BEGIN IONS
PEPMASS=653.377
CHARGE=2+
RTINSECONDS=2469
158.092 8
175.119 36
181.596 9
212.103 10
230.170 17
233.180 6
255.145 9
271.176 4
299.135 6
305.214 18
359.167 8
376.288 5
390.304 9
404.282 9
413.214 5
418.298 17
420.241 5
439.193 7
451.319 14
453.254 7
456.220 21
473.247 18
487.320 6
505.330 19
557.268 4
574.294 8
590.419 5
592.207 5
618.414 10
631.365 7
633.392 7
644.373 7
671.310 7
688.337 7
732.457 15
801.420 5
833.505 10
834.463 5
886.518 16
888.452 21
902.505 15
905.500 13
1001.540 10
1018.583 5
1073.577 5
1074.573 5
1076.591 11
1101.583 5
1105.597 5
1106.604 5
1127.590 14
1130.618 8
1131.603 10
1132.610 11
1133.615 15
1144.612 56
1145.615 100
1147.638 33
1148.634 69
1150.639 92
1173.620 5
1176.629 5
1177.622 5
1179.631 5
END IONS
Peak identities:
m/z 175.119: y1+ +R
m/z 473.247: y4+ +PNS
m/z 574.294: y5+ +T
m/z 688.337: y6+ +N
m/z 801.420: y7+ +I
m/z 888.452: y8+ +S
m/z 418.298: b1+ +[+304.2071]-L
m/z 505.330: b2+ +S
m/z 618.414: b3+ +I
m/z 732.457: b4+ +N
m/z 833.505: b5+ +T
m/z 158.092: y1-NH3+
m/z 359.167: y3-NH3+
m/z 456.220: y4-NH3+
m/z 557.268: y5-NH3+
m/z 671.310: y6-NH3+
m/z 487.320: b2-H2O+
m/z 390.304: a1+
m/z 590.419: a3+
m/z 644.373: precursor-H2O++
m/z 299.135: internal PNS
m/z 305.214: whole tag
Interpretation: [+304.2071]-LSINTPNSR, very high, 99%
Modified residues: a TMTpro tag on the N-terminus
Formula: C49[13C]7H97N15[15N]2O18
Monoisotopic mass: 1304.7373 Da
Share of listed intensity explained: 29%
Backbone bonds with an ion: 6 of 8
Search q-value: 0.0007
From protein: Complement C3 (C3, P01027)
Location: 409-417
Species: Mus musculus
Likely interfering peptide: [+304.2071]-VTQSNAILR (2+, m/z 653.39): b3+ 633.392, b5+ 834.463, y8+ 902.505, b6+ 905.500, b7+ 1018.583

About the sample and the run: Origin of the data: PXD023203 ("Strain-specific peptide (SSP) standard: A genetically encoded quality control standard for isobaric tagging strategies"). Biological source: Mus musculus. Conditions of this sample: material: liver; mixed channels: liver from 8 mouse strains (129S1/SvImJ, A/J, C57BL/6J, CAST/EiJ, NOD/ShiLtJ, NZO/HlLtJ, PWK/PhJ, WSB/EiJ). Protein digestion was performed with trypsin. The fragmentation method was HCD, and the measurements were made on Orbitrap Eclipse.